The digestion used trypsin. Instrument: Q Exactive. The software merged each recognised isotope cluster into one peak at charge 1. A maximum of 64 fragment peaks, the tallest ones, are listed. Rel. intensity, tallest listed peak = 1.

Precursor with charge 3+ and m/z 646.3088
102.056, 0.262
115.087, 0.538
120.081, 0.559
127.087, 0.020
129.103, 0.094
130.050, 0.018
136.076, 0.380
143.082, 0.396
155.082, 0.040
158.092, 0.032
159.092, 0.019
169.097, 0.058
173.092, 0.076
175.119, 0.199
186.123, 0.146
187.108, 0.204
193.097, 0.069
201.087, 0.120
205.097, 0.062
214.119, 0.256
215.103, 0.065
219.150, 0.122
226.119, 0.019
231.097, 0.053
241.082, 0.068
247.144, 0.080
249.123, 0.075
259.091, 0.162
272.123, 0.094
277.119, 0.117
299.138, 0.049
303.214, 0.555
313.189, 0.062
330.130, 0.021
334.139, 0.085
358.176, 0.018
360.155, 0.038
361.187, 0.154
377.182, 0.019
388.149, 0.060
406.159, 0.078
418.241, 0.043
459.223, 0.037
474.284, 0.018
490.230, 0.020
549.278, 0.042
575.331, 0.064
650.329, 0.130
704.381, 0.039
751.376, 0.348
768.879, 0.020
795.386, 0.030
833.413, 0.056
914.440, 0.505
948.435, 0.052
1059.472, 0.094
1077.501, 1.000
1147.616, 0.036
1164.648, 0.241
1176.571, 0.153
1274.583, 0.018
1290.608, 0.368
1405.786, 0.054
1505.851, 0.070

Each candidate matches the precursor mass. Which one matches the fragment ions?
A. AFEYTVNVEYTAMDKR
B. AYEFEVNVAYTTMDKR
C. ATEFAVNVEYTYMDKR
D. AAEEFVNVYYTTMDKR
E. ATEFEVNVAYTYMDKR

The answer is D.

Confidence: 0.99
Annotated peaks: 1077.501 -> y8, 120.081 -> immonium F, 303.214 -> y2, 115.087 -> a2, 914.440 -> y7, 143.082 -> b2, 136.076 -> immonium Y, 1290.608 -> y10, 751.376 -> y6, 102.056 -> immonium E, 214.119 -> int VN, 175.119 -> y1, 259.091 -> int EE, 361.187 -> int FVN, 1176.571 -> y9, 186.123 -> int VN-CO, 650.329 -> y5, 219.150 -> int FV-CO, 201.087 -> int AE, 277.119 -> int EF, 272.123 -> b3, 247.144 -> int FV, 406.159 -> int EEF, 173.092 -> int AE-CO, 249.123 -> int EF-CO, 241.082 -> int EE-H2O, 313.189 -> int VNV, 388.149 -> int EEF-H2O, 231.097 -> int EE-CO, 418.241 -> y3, 549.278 -> y4, 158.092 -> y1-NH3, 330.130 -> int AEE, 768.879 -> y12^2, 490.230 -> int EFVN, 377.182 -> int NVY